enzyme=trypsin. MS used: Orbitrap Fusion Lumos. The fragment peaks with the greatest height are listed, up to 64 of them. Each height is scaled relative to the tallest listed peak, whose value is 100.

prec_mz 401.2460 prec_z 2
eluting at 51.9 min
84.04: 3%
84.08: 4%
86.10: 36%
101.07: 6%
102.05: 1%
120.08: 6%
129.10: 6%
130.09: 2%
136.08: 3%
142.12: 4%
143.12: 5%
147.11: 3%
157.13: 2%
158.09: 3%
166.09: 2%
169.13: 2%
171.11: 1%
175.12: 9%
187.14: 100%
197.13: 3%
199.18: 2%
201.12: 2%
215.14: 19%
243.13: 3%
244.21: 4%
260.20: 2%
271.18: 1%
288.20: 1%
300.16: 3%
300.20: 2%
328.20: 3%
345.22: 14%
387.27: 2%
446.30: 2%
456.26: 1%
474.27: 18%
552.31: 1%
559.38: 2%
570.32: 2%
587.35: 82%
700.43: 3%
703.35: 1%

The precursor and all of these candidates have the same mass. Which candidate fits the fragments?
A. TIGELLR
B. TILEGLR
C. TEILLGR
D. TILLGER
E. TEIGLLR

TILEGLR, choice B.

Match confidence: near certain, 99%
Fragment matches: 84.04 immonium E-H2O | 86.10 immonium L/I | 102.05 immonium E | 143.12 GL-CO internal | 158.09 y1-NH3 | 171.11 GL internal | 175.12 y1 | 187.14 a2 | 197.13 b2-H2O | 215.14 b2 | 243.13 LE internal | 271.18 y2-NH3 | 288.20 y2 | 300.16 LEG internal | 328.20 y3-NH3 | 345.22 y3 | 456.26 y4-H2O | 474.27 y4 | 570.32 y5-NH3 | 587.35 y5 | 700.43 y6